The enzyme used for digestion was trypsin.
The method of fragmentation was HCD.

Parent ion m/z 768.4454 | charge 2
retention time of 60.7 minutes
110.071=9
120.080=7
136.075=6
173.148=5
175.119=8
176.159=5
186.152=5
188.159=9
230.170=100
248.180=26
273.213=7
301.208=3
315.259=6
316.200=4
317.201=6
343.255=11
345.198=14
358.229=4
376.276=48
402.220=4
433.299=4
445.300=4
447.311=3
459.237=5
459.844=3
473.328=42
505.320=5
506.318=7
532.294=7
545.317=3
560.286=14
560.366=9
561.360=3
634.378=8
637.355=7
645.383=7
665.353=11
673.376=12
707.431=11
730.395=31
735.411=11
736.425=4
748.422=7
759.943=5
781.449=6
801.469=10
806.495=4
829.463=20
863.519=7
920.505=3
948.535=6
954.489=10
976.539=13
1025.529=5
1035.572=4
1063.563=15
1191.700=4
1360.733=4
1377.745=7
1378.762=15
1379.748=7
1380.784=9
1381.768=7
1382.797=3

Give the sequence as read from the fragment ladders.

The 2+ precursor ion, m/z 768.4454, has neutral mass 1534.876 Da.

y-ion ladder, read starting at the C-terminus, from H2O plus a proton (19.018):
y1 376.276: +357.258 = K(+229.16)
y2 473.328: +97.052 = P
y3 560.366: +87.038 = S
y4 707.431: +147.065 = F
y5 806.495: +99.064 = V
y6 863.519: +57.024 = G
y? 1191.700: +328.181 = an unresolved gap
How far from the last y ion to MH+? 344.18 = D with the terminal +229.16

From a start of one proton (1.007), the b ions read from the N-terminal end:
b1 345.198: +344.191 = D with the terminal +229.16
b2 402.220: +57.022 = G
b3 459.237: +57.017 = G
b4 560.286: +101.049 = T
b5 673.376: +113.090 = L/I
b6 730.395: +57.019 = G
b7 829.463: +99.068 = V
b8 976.539: +147.076 = F
b9 1063.563: +87.024 = S
MH+ minus water minus the last b ion: 454.31 = tentatively K(+229.16) + P, order unknown

[TMT6plex]-DGGTLGVFSPK[TMT6plex] is the matched peptide, and its calculated mass is 1534.876 Da. The mass differences alone cannot distinguish L from I.

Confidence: 99%
Interpreted peaks:
| m/z | ion |
|---|---|
| 376.276 | y1 |
| 473.328 | y2 |
| 560.366 | y3 |
| 707.431 | y4 |
| 806.495 | y5 |
| 863.519 | y6 |
| 1191.700 | y10 |
| 345.198 | b1 |
| 402.220 | b2 |
| 459.237 | b3 |
| 560.286 | b4 |
| 673.376 | b5 |
| 730.395 | b6 |
| 829.463 | b7 |
| 976.539 | b8 |
| 1063.563 | b9 |
| 317.201 | a1 |
| 532.294 | a4 |
| 645.383 | a5 |
| 801.469 | a7 |
| 948.535 | a8 |
| 1035.572 | a9 |
| 759.943 | parent-17^2 |
| 120.080 | F immonium |
| 230.170 | tag ion |